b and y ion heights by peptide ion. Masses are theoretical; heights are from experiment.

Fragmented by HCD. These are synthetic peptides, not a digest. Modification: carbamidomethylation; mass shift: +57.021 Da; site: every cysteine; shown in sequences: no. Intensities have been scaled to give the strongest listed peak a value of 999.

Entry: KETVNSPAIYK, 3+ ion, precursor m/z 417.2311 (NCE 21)
mz:147.113, abundance:111, assignment:y1
mz:258.145, abundance:100, assignment:b2
mz:286.656, abundance:122, assignment:b5 2+
mz:296.179, abundance:821, assignment:y5 2+
mz:310.176, abundance:211, assignment:y2
mz:330.172, abundance:155, assignment:b6 2+
mz:339.695, abundance:133, assignment:y6 2+
mz:359.193, abundance:133, assignment:b3
mz:423.260, abundance:255, assignment:y3
mz:458.261, abundance:322, assignment:b4
mz:494.297, abundance:433, assignment:y4
mz:572.304, abundance:455, assignment:b5
mz:591.350, abundance:999, assignment:y5
mz:659.336, abundance:233, assignment:b6
mz:678.382, abundance:255, assignment:y6
mz:792.425, abundance:67, assignment:y7
mz:827.426, abundance:22, assignment:b8

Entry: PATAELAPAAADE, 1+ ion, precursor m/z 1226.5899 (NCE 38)
mz:148.060, abundance:40, assignment:y1
mz:169.097, abundance:999, assignment:b2
mz:263.087, abundance:190, assignment:y2
mz:270.145, abundance:759, assignment:b3
mz:334.124, abundance:40, assignment:y3
mz:341.182, abundance:430, assignment:b4
mz:405.162, abundance:40, assignment:y4
mz:470.225, abundance:599, assignment:b5
mz:573.251, abundance:120, assignment:y6
mz:583.309, abundance:120, assignment:b6
mz:644.289, abundance:10, assignment:y7
mz:654.346, abundance:30, assignment:b7

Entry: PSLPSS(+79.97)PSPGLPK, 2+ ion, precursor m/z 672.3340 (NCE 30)
mz:147.113, abundance:220, assignment:y1
mz:185.092, abundance:549, assignment:b2
mz:244.166, abundance:869, assignment:y2
mz:298.176, abundance:440, assignment:b3
mz:395.229, abundance:70, assignment:b4
mz:511.324, abundance:260, assignment:y5
mz:523.750, abundance:579, assignment:y10 2+
mz:580.292, abundance:210, assignment:y11 2+
mz:695.409, abundance:420, assignment:y7
mz:862.407, abundance:50, assignment:y8
mz:987.418, abundance:40, assignment:b10
mz:1046.492, abundance:999, assignment:y10
mz:1100.502, abundance:90, assignment:b11
mz:1159.576, abundance:60, assignment:y11
mz:1246.608, abundance:80, assignment:y12

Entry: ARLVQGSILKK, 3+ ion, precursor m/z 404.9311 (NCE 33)
mz:147.113, abundance:180, assignment:y1
mz:194.650, abundance:20, assignment:y3 2+
mz:220.653, abundance:10, assignment:b4 2+
mz:228.146, abundance:410, assignment:b2
mz:251.192, abundance:40, assignment:y4 2+
mz:275.208, abundance:400, assignment:y2
mz:284.682, abundance:20, assignment:b5 2+
mz:294.708, abundance:40, assignment:y5 2+
mz:313.193, abundance:20, assignment:b6 2+
mz:323.218, abundance:30, assignment:y6 2+
mz:341.230, abundance:679, assignment:b3
mz:356.709, abundance:10, assignment:b7 2+
mz:388.292, abundance:430, assignment:y3
mz:440.298, abundance:999, assignment:b4
mz:501.376, abundance:160, assignment:y4
mz:568.357, abundance:110, assignment:b5
mz:588.408, abundance:110, assignment:y5
mz:625.378, abundance:180, assignment:b6
mz:645.429, abundance:310, assignment:y6
mz:712.410, abundance:110, assignment:b7
mz:773.488, abundance:30, assignment:y7
mz:825.494, abundance:30, assignment:b8

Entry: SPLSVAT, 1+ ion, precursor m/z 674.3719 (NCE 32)
mz:120.066, abundance:19, assignment:y1
mz:185.092, abundance:490, assignment:b2
mz:191.103, abundance:189, assignment:y2
mz:298.176, abundance:942, assignment:b3
mz:377.203, abundance:38, assignment:y4
mz:385.208, abundance:999, assignment:b4
mz:484.277, abundance:320, assignment:b5
mz:555.314, abundance:302, assignment:b6
mz:587.340, abundance:57, assignment:y6

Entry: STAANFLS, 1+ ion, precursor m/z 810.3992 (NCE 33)
mz:189.087, abundance:170, assignment:b2
mz:260.124, abundance:480, assignment:b3
mz:331.161, abundance:330, assignment:b4
mz:445.204, abundance:420, assignment:b5
mz:592.273, abundance:999, assignment:b6

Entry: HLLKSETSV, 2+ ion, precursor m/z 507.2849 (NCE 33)
mz:118.086, abundance:130, assignment:y1
mz:205.118, abundance:410, assignment:y2
mz:251.150, abundance:999, assignment:b2
mz:290.184, abundance:40, assignment:b5 2+
mz:306.166, abundance:80, assignment:y3
mz:354.706, abundance:70, assignment:b6 2+
mz:364.234, abundance:240, assignment:b3
mz:405.229, abundance:120, assignment:b7 2+
mz:448.745, abundance:170, assignment:b8 2+
mz:492.329, abundance:80, assignment:b4
mz:522.241, abundance:30, assignment:y5
mz:579.361, abundance:70, assignment:b5
mz:650.336, abundance:150, assignment:y6
mz:708.404, abundance:130, assignment:b6
mz:763.420, abundance:509, assignment:y7
mz:809.452, abundance:90, assignment:b7
mz:876.504, abundance:230, assignment:y8
mz:896.484, abundance:60, assignment:b8

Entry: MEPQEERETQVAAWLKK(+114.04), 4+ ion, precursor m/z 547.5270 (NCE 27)
mz:261.090, abundance:470, assignment:b2
mz:261.156, abundance:340, assignment:y1
mz:344.711, abundance:50, assignment:y4 2+
mz:380.229, abundance:30, assignment:y5 2+
mz:389.251, abundance:130, assignment:y2
mz:415.748, abundance:20, assignment:y6 2+
mz:502.335, abundance:190, assignment:y3
mz:565.743, abundance:40, assignment:b9 2+
mz:629.772, abundance:230, assignment:b10 2+
mz:643.006, abundance:999, assignment:y15 3+
mz:644.356, abundance:20, assignment:y10 2+
mz:679.306, abundance:100, assignment:b11 2+
mz:686.020, abundance:20, assignment:y16 3+
mz:688.414, abundance:270, assignment:y4
mz:714.825, abundance:90, assignment:b12 2+
mz:750.343, abundance:30, assignment:b13 2+
mz:759.451, abundance:340, assignment:y5
mz:830.488, abundance:190, assignment:y6
mz:851.450, abundance:70, assignment:y13 2+
mz:915.479, abundance:50, assignment:y14 2+
mz:929.557, abundance:30, assignment:y7

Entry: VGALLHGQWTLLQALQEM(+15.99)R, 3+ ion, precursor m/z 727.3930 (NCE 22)
mz:322.154, abundance:118, assignment:y2
mz:382.192, abundance:118, assignment:y6 2+
mz:446.221, abundance:176, assignment:y7 2+
mz:451.197, abundance:235, assignment:y3
mz:502.763, abundance:176, assignment:y8 2+
mz:532.288, abundance:235, assignment:b10 2+
mz:579.255, abundance:529, assignment:y4
mz:588.830, abundance:529, assignment:b11 2+
mz:645.372, abundance:411, assignment:b12 2+
mz:692.340, abundance:588, assignment:y5
mz:709.401, abundance:646, assignment:b13 2+
mz:744.920, abundance:999, assignment:b14 2+
mz:763.377, abundance:646, assignment:y6
mz:801.462, abundance:235, assignment:b15 2+
mz:865.491, abundance:118, assignment:b16 2+
mz:891.435, abundance:705, assignment:y7
mz:930.012, abundance:118, assignment:b17 2+
mz:962.521, abundance:118, assignment:b9
mz:1004.519, abundance:294, assignment:y8
mz:1063.568, abundance:118, assignment:b10
mz:1176.652, abundance:353, assignment:b11
mz:1289.736, abundance:235, assignment:b12

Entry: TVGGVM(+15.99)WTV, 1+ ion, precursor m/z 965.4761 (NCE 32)
mz:201.123, abundance:683, assignment:b2
mz:219.134, abundance:158, assignment:y2
mz:258.145, abundance:158, assignment:b3
mz:315.166, abundance:999, assignment:b4
mz:405.213, abundance:386, assignment:y3
mz:414.235, abundance:929, assignment:b5
mz:552.249, abundance:806, assignment:y4
mz:561.270, abundance:561, assignment:b6
mz:747.349, abundance:508, assignment:b7
mz:765.360, abundance:210, assignment:y7
mz:848.397, abundance:158, assignment:b8

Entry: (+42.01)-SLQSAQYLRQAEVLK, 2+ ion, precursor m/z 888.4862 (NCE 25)
mz:147.113, abundance:509, assignment:y1
mz:260.197, abundance:999, assignment:y2
mz:359.265, abundance:519, assignment:y3
mz:371.193, abundance:180, assignment:b3
mz:458.225, abundance:100, assignment:b4
mz:488.308, abundance:100, assignment:y4
mz:529.262, abundance:160, assignment:b5
mz:545.288, abundance:130, assignment:b9 2+
mz:559.345, abundance:120, assignment:y5
mz:609.317, abundance:430, assignment:b10 2+
mz:644.836, abundance:659, assignment:b11 2+
mz:659.878, abundance:90, assignment:y11 2+
mz:703.394, abundance:140, assignment:y12 2+
mz:709.357, abundance:699, assignment:b12 2+
mz:758.891, abundance:280, assignment:b13 2+
mz:767.423, abundance:210, assignment:y13 2+
mz:820.384, abundance:190, assignment:b7
mz:823.965, abundance:160, assignment:y14 2+
mz:843.505, abundance:210, assignment:y7
mz:933.468, abundance:130, assignment:b8
mz:956.589, abundance:140, assignment:y8
mz:1089.569, abundance:220, assignment:b9
mz:1119.652, abundance:90, assignment:y9
mz:1217.627, abundance:220, assignment:b10
mz:1247.711, abundance:140, assignment:y10
mz:1288.664, abundance:200, assignment:b11
mz:1318.748, abundance:160, assignment:y11
mz:1405.780, abundance:150, assignment:y12
mz:1417.707, abundance:669, assignment:b12
mz:1516.775, abundance:629, assignment:b13
mz:1629.859, abundance:320, assignment:b14